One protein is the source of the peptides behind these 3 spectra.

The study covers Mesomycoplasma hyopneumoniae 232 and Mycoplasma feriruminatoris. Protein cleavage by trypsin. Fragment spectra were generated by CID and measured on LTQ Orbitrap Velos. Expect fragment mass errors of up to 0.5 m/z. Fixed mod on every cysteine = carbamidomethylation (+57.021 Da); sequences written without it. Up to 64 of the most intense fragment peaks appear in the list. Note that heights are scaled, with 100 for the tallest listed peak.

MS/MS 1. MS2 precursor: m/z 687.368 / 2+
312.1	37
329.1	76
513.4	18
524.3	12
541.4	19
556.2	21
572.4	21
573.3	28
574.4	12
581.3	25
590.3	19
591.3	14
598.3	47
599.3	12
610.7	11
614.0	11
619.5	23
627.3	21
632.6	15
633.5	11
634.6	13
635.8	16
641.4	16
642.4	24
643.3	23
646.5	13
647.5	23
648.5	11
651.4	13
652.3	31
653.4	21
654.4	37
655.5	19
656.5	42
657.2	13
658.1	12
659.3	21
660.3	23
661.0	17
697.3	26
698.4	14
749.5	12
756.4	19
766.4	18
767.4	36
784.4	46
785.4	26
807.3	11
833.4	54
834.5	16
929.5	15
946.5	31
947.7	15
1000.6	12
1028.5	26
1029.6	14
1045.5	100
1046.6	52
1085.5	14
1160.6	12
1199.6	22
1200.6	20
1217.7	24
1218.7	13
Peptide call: RGDVLGVSPFGNR, 99%
Labelled peaks:
- 312.1: b3-NH3
- 329.1: b3
- 524.3: b5-NH3
- 541.4: b5
- 573.3: y5-NH3
- 574.4: y5-NH3+i
- 581.3: b6-NH3
- 590.3: y5
- 598.3: b6
- 599.3: b6+i
- 659.3: y6-H2O
- 660.3: y6-NH3
- 697.3: b7
- 698.4: b7+i
- 756.4: a8
- 766.4: b8-H2O
- 767.4: b8-NH3
- 784.4: b8
- 785.4: b8+i
- 833.4: y8
- 834.5: y8+i
- 946.5: y9
- 947.7: y9+i
- 1000.6: a10
- 1028.5: b10
- 1029.6: b10+i
- 1045.5: y10
- 1046.6: y10+i
- 1085.5: b11
- 1160.6: y11
- 1199.6: b12
- 1217.7: y12
- 1218.7: y12+i

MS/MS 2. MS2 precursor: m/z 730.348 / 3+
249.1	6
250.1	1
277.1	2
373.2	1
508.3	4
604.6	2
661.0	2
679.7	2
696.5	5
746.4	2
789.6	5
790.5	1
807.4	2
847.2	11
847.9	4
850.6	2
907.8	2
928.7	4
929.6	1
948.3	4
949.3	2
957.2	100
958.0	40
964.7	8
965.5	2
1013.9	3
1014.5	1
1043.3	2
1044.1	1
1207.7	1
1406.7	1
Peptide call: YIGYDSVAIGNHEFDYGIR, 99%
Labelled peaks:
- 277.1: b2
- 508.3: y4
- 604.6: y10²⁺
- 696.5: y12²⁺
- 789.6: y14²⁺
- 847.2: y15²⁺
- 928.7: y16²⁺
- 957.2: y17²⁺
- 1013.9: y18²⁺

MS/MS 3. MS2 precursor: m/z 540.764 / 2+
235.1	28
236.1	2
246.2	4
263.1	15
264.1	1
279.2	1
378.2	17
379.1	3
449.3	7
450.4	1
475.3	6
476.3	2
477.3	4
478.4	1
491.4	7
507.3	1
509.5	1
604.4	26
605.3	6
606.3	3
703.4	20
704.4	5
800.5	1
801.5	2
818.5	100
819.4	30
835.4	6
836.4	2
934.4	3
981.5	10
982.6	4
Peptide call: VYDVENDVK, 99%
Labelled peaks:
- 235.1: a2
- 246.2: y2
- 263.1: b2
- 378.2: b3
- 379.1: b3+i
- 449.3: a4
- 475.3: y4
- 476.3: y4+i
- 477.3: b4
- 478.4: b4+i
- 491.4: y8²⁺
- 604.4: y5
- 605.3: y5+i
- 606.3: b5
- 703.4: y6
- 704.4: y6+i
- 801.5: y7-NH3
- 818.5: y7
- 819.4: y7+i
- 835.4: b7
- 836.4: b7+i
- 934.4: b8
- 981.5: y8
- 982.6: y8+i

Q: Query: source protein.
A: 5'-nucleotidase (ushA, Q5ZZQ6, Mesomycoplasma hyopneumoniae).

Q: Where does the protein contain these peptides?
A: YIGYDSVAIGNHEFDYGIR (198-216), VYDVENDVK (444-452), RGDVLGVSPFGNR (536-548).

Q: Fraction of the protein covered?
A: A total of 41 of 714 residues (6%).